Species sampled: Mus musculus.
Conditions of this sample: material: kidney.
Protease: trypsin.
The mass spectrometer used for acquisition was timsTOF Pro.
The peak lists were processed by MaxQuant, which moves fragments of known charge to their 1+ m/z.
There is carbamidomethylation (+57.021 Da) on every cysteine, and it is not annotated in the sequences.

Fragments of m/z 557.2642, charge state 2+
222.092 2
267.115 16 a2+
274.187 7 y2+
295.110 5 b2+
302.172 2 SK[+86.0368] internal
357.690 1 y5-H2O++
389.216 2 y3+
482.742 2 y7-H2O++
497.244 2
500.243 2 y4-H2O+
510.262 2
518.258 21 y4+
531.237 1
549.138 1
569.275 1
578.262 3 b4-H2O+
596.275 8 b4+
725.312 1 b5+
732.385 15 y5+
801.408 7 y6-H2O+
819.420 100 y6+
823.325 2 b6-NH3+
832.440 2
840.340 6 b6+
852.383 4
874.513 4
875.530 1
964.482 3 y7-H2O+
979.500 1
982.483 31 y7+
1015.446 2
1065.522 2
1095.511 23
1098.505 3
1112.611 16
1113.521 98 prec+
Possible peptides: {"MYSK[+86.0368]EDVR": "90%"}
Modifications: hydroxyisobutyrylation on K4; Elemental formula: C47H76N12O17S; Error: -3.0 ppm; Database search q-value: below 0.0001; Source protein: Sulfite oxidase, mitochondrial (Suox, Q8R086); Position in protein: 85-92; Residues the ladder does not order: V7-R8